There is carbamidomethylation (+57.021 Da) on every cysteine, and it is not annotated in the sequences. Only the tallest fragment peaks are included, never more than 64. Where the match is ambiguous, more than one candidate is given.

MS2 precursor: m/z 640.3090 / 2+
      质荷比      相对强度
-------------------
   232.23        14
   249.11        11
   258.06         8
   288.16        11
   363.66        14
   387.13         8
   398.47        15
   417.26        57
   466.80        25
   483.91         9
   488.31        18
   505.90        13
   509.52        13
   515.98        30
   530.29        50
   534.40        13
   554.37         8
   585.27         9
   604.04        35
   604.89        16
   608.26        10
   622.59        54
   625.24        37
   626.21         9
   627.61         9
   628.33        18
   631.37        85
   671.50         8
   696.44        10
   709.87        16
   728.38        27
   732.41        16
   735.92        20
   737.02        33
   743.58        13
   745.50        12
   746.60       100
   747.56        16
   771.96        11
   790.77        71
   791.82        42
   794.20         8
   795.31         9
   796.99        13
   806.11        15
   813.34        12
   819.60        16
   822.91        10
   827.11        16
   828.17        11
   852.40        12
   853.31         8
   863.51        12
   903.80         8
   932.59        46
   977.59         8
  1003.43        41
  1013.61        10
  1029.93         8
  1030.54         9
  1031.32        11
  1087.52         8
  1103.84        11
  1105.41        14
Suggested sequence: EFAWDTLNAGR
Confidence in the match: 0.99
Other possibilities: none
PTMs: none
Chemical formula: C57H82N16O18
Share of listed intensity explained: 36%
Bond coverage: 8 of 10
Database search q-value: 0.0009
Neutral mass: 1278.603 Da
Order taken from the database: E1-F2, D5-T6
Labelled peaks:
- y2, 232.23
- a2, 249.11
- y4, 417.26
- y8++, 466.80
- y5, 530.29
- b4, 534.40
- y7-H2O, 728.38
- b6-H2O, 732.41
- y7, 746.60
- y7 isotope, 747.56
- b7, 863.51
- y8, 932.59
- b8, 977.59
- y9, 1003.43
- b9-H2O, 1030.54
- b10-H2O, 1087.52
- b10, 1105.41

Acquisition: Experimental condition: organism: Thraustochytrium sp; strain: ATCC 26185; material: cells; treatment: NaCl 0 g/L. Protease for the digest: trypsin. Fragmentation used: CID. Fragment m/z values are accurate only to about 0.5.